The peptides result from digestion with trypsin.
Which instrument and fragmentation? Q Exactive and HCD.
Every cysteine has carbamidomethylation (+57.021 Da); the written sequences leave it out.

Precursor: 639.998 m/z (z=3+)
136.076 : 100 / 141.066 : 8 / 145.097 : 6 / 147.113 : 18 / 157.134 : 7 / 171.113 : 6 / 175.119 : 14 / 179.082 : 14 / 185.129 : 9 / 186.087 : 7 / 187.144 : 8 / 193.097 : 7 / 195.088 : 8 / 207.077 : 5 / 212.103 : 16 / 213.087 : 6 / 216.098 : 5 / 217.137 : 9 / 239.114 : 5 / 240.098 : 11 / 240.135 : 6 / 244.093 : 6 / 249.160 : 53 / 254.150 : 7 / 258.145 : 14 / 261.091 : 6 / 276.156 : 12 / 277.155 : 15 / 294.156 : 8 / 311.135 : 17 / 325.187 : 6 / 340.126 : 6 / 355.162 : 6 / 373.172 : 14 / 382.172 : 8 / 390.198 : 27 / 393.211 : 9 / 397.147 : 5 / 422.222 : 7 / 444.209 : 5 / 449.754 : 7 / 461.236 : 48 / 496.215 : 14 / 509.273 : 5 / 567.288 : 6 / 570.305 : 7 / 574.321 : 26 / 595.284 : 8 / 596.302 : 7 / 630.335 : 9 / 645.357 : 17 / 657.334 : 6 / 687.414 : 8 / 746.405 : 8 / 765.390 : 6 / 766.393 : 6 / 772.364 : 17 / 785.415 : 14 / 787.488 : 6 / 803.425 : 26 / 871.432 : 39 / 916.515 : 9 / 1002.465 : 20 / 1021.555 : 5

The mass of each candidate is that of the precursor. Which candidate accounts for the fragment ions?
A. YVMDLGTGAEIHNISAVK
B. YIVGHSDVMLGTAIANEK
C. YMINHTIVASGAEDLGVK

B, YIVGHSDVMLGTAIANEK.

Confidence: firm, 99%
Explained peaks: 136.076 imm(Y), 147.113 y1, 157.134 int AI-CO, 171.113 int LG, 185.129 int AI, 186.087 int AN, 195.088 int GH, 216.098 int NE-CO, 244.093 int NE, 249.160 a2, 258.145 y2-H2O, 276.156 y2, 277.155 b2, 294.156 int VGH, 340.126 int HSD, 373.172 y3-NH3, 390.198 y3, 393.211 y8-H2O 2+, 397.147 int GHSD, 444.209 y4-NH3, 449.754 y9-H2O 2+, 461.236 y4, 570.305 b5, 574.321 y5, 645.357 y6, 657.334 b6, 746.405 y7, 772.364 b7, 785.415 y8-H2O, 803.425 y8, 871.432 b8, 916.515 y9, 1002.465 b9